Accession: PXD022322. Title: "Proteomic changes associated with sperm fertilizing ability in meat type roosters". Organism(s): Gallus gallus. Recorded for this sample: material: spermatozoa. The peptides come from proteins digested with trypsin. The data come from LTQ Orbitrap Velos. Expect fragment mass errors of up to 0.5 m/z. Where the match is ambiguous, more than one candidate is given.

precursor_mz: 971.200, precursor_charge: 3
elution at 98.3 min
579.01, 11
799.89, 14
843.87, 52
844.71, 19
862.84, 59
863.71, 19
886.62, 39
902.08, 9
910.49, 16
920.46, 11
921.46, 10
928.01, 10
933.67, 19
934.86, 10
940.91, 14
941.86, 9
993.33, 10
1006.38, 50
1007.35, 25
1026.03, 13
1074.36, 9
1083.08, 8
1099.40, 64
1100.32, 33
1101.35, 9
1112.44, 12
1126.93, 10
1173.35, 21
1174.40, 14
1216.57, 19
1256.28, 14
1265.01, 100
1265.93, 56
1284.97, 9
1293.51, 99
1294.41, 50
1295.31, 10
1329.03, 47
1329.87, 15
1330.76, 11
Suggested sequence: [+42.0106]-AAAAGPSFWLGNETLKVPVALFALNRR [0.90]
Chemical formula: C135H211N37O35 | Share of listed intensity explained: 56% | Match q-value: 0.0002 | Observed mass: 2910.578 Da
Assignments: [(579.01, "y10++"), (799.89, "y14++"), (843.87, "y22+++"), (862.84, "y23+++"), (886.62, "y24+++"), (933.67, "y26+++"), (1006.38, "y18++"), (1099.40, "y19++"), (1216.57, "y21++"), (1265.01, "y22++"), (1293.51, "y23++"), (1329.03, "y24++")]